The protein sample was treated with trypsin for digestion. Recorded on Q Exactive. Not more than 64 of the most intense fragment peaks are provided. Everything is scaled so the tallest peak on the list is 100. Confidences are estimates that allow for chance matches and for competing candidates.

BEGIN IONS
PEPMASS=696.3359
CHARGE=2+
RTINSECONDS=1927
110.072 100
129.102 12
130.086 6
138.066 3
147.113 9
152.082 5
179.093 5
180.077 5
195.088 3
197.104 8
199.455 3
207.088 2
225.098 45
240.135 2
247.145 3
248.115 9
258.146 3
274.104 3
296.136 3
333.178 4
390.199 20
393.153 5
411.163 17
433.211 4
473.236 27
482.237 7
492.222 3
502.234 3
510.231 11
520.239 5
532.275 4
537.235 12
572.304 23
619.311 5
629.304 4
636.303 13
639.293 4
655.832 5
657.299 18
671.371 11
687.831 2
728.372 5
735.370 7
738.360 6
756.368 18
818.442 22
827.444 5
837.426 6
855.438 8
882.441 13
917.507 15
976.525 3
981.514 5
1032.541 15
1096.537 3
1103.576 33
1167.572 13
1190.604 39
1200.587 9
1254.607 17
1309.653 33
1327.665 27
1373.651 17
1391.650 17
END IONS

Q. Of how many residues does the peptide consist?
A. The peptide is 13 residues long.

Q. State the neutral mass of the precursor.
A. 1390.657 Da = 2 × (m/z − 1.00728).

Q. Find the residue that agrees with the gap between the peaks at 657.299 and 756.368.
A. Peak-to-peak difference 99.069; matches valine (V), residue mass 99.068.

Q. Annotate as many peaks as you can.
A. y1 +K 147.11 | y3 +GE 333.18 | y4 +G 390.20 | y5 +M[+15.9949] 537.24 | y6 +V 636.30 | y7 +V 735.37 | y8 +F 882.44 | y9 +V 981.51 | y10 +D 1096.54 | y11 +A 1167.57 | y12 +S 1254.61 | b2 +HS 225.10 | b3 +A 296.14 | b4 +D 411.16 | b5 +V 510.23 | b6 +F 657.30 | b7 +V 756.37 | b8 +V 855.44 | y1-H2O 129.10 | y1-NH3 130.09 | y2-H2O 258.15 | y5-CH4SO 473.24 | y6-CH4SO 572.30 | y7-CH4SO 671.37 | y8-CH4SO 818.44 | y8-NH3^2 433.21 | y9-CH4SO 917.51 | y10-CH4SO 1032.54 | y11-CH4SO 1103.58 | y12-CH4SO 1190.60 | b2-H2O 207.09 | b4-H2O 393.15 | b5-H2O 492.22 | b6-H2O 639.29 | b7-H2O 738.36 | b8-H2O 837.43 | a2 197.10 | a5 482.24 | a6 629.30 | a7 728.37 | a8 827.44 | internal VF 247.15 | internal SAD 274.10 | immonium H 110.07

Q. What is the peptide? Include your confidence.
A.
1) HSADVFVVM[+15.9949]GGEK 99%

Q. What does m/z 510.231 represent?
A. Peak at m/z 510.231, assigned b5: the first 5 residues (HSADV), charge 1+.

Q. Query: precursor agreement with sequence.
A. The error is +1.5 ppm relative to the theoretical m/z of 696.3348.